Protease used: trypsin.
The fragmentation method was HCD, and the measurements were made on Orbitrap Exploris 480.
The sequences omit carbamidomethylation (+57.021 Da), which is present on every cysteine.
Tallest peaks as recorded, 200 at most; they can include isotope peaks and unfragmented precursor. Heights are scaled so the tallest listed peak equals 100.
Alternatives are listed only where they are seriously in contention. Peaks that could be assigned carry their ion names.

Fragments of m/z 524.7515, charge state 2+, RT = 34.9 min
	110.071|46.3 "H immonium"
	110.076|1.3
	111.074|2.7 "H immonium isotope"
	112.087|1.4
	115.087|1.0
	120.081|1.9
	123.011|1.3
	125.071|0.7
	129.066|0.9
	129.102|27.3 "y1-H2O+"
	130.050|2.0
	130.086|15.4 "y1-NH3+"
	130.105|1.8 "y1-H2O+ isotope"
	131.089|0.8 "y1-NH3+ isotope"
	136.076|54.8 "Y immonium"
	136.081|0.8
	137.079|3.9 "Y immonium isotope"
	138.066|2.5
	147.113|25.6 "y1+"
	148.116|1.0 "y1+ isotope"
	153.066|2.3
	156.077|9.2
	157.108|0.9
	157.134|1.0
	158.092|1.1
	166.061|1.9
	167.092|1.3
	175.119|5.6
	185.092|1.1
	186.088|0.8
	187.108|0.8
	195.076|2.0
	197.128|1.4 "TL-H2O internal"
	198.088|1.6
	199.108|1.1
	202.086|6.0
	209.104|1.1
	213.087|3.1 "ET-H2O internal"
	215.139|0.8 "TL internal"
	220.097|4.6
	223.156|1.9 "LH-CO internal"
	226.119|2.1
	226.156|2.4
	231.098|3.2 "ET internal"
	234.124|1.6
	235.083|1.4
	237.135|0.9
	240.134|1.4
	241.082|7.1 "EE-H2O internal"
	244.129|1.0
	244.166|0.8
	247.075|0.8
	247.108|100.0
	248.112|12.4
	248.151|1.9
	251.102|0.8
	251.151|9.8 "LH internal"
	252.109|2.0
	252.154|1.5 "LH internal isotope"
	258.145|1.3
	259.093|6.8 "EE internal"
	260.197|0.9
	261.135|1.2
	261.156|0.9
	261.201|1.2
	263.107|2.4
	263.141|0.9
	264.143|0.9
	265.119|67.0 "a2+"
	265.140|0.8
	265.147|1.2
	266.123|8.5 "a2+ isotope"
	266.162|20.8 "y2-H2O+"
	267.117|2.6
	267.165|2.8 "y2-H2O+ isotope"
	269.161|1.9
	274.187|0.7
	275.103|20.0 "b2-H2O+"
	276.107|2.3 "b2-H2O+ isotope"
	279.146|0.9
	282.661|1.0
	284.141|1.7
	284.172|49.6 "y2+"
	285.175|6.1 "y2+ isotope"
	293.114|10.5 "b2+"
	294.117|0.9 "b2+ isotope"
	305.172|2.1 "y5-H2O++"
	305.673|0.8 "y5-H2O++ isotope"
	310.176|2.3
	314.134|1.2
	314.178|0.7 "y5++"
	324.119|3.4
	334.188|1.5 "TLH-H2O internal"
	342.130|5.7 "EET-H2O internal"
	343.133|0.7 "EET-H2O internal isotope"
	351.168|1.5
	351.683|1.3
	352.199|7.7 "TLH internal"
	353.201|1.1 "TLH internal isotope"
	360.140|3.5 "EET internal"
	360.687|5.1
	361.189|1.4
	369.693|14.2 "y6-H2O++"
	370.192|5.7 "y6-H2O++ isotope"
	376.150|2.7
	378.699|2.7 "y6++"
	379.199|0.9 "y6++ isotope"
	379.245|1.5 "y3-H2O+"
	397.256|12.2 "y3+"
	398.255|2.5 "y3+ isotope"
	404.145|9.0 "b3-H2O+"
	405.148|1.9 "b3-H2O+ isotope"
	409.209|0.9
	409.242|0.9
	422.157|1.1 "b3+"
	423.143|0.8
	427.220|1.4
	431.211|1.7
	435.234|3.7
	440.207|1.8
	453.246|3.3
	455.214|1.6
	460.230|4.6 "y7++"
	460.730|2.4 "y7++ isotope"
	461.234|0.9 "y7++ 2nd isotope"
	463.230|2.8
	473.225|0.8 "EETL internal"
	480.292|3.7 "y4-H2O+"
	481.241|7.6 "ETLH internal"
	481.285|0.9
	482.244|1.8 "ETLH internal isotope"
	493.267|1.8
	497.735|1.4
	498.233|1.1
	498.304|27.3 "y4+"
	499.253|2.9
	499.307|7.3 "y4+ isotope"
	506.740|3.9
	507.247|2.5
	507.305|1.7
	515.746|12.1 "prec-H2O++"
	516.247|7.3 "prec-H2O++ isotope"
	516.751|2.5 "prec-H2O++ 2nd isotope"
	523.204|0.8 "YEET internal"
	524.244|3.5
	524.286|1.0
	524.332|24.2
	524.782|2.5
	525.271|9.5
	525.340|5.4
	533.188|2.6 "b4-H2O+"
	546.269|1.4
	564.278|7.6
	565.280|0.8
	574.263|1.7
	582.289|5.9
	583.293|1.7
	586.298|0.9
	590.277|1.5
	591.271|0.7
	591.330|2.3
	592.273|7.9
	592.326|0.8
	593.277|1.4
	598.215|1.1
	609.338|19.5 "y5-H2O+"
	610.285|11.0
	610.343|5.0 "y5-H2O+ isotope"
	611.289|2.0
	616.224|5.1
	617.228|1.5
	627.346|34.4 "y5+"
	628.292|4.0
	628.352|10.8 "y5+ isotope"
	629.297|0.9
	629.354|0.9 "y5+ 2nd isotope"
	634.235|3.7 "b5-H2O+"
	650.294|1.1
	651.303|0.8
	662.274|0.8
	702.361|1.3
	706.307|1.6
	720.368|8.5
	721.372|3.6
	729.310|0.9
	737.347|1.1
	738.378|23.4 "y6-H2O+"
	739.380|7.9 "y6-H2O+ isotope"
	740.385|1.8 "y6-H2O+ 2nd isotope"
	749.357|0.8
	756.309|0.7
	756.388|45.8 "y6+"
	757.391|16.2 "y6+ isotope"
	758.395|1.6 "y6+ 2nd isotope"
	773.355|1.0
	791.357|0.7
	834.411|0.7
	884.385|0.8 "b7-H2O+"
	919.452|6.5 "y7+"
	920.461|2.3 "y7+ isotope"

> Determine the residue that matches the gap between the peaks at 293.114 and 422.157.
Measured gap 129.043 versus residue mass 129.043: a match to glutamate (E).

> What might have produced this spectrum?
EYEETLHK (90%) / EYEETIHK (10%)
Leucine and isoleucine cannot be told apart here.

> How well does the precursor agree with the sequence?
By calculation the m/z is 524.7509, which means an error of +1.1 ppm.

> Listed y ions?
y1, y2, y3, y4, y5, y6 and y7.

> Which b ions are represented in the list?
b2 and b3.